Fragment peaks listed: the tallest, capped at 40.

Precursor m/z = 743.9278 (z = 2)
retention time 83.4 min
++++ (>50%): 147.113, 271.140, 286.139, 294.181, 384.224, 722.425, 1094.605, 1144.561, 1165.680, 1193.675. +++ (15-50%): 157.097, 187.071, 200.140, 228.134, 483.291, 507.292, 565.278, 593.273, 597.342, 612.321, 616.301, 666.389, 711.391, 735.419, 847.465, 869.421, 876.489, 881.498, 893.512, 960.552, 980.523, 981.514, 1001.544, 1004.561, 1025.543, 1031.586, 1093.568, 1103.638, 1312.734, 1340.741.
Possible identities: {"(+43.01)-LNLVQRNVNVFK": "99%"}
Molecular formula: C66H111N21O18 | Calculated monoisotopic mass: 1485.8416 Da | Precursor mass error: -0.4 ppm | Neutral mass: 1485.841 Da
Ion assignments: 147.113 y1+, 157.097 b1+, 200.140 int NL-CO, 228.134 int NL, 271.140 b2+, 294.181 y2+, 384.224 b3+, 483.291 b4+, 507.292 y4+, 597.342 b10++, 735.419 p-NH3++, 881.498 b7+, 1004.561 y8+, 1094.605 b9+, 1103.638 y9+, 1165.680 a10+, 1193.675 b10+, 1340.741 b11+

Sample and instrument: Taxon: Homo sapiens. The sample: strain: NB4; material: cells; medium: RPMI-1640; method: label-free nanoLC-MS/MS, Q Exactive, Top10 HCD. Digestion protease: trypsin. The peptide ions were fragmented by HCD.